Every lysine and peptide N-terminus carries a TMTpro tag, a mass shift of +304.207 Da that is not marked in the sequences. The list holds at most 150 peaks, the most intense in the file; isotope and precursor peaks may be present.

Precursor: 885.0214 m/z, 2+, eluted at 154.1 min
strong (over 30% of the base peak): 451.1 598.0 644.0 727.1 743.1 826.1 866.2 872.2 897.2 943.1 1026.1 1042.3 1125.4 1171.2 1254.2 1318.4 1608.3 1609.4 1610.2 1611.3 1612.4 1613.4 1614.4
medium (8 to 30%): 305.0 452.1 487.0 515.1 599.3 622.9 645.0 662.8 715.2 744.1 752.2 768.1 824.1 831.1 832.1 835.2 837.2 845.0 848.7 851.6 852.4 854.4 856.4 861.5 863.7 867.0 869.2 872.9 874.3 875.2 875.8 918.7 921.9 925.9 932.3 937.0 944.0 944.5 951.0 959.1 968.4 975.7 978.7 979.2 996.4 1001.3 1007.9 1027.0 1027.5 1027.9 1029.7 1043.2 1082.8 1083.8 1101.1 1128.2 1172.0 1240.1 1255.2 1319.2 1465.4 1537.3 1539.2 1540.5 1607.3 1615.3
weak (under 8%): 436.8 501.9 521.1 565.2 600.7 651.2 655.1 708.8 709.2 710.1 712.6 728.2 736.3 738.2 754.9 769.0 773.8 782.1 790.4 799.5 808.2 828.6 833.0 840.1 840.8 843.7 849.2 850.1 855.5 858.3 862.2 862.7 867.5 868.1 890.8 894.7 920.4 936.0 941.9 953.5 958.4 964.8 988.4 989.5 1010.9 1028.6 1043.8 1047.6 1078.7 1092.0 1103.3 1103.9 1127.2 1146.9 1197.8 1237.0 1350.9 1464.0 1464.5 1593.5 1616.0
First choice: PIEVEAVEFK (confident, 99%)
Modifications: only the fixed ones; Error: +0.8 ppm; Bond coverage: 8 of 9; Precursor neutral mass: 1768.028 Da; Order not fixed by the main ion series: P1-I2
Peak identities: 727.1 y3+ | 598.0 y2+ | 644.0 b3+ | 1125.4 y7+ | 1042.3 b7+ | 826.1 y4+ | 743.1 b4+ | 1171.2 b8+ | 943.1 b6+ | 872.2 b5+ | 451.1 y1+ | 1254.2 y8+ | 1026.1 y6+ | 1318.4 b9+ | 897.2 y5+ | 1172.0 b8+ isotope | 744.1 b4+ isotope | 1043.2 b7+ isotope | 645.0 b3+ isotope | 515.1 b2+ | 875.8 prec-H2O++ | 1027.0 y6+ isotope | 944.0 b6+ isotope | 452.1 y1+ isotope | 487.0 a2+ | 1255.2 y8+ isotope | 715.2 a4+ | 710.1 y3-NH3+ | 728.2 y3+ isotope | 808.2 y4-H2O+

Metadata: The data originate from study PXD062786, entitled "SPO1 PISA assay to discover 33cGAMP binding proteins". Organism(s): Bacillus phage SPO1. Protein cleavage by trypsin. Measured on Orbitrap Eclipse (CID). Fragment m/z values are accurate only to about 0.5.